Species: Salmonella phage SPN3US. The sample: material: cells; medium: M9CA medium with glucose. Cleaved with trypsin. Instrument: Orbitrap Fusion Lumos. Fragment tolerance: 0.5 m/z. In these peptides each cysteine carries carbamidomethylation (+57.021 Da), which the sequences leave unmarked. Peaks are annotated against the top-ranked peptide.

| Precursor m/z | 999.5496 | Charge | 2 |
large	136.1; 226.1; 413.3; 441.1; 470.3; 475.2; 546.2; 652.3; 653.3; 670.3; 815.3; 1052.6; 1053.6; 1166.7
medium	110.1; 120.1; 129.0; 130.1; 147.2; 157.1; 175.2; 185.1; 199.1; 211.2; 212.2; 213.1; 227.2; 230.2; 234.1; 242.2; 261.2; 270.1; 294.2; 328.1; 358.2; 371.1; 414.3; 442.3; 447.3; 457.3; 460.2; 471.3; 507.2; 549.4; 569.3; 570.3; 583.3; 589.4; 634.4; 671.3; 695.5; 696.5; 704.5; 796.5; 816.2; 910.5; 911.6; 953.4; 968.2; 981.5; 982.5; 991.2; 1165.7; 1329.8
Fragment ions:
129.0  y1-H2O
136.1  Imm-Y
147.2  y1
185.1  a2
242.2  y2-H2O
328.1  b3
441.1  b4
442.3  b4 M+1
470.3  y4
471.3  y4 M+1
569.3  b5
583.3  y11^2
652.3  b6-H2O
653.3  b6-H2O M+1
670.3  b6
671.3  b6 M+1
695.5  y6
796.5  y7
815.3  b7-H2O
910.5  y8
981.5  y9
1052.6  y10
1165.7  y11
Proposed peptide: [Gln->pyro-Glu]-QTDLQTYLAANTPKPLLK (almost certain)
Theoretical neutral mass: 1997.0833 Da
Matched intensity: 46%
Cleavages seen: 12 of 17
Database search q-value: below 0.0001
Stretches of unproven order: Q1-D3, P13-K14, P15-L17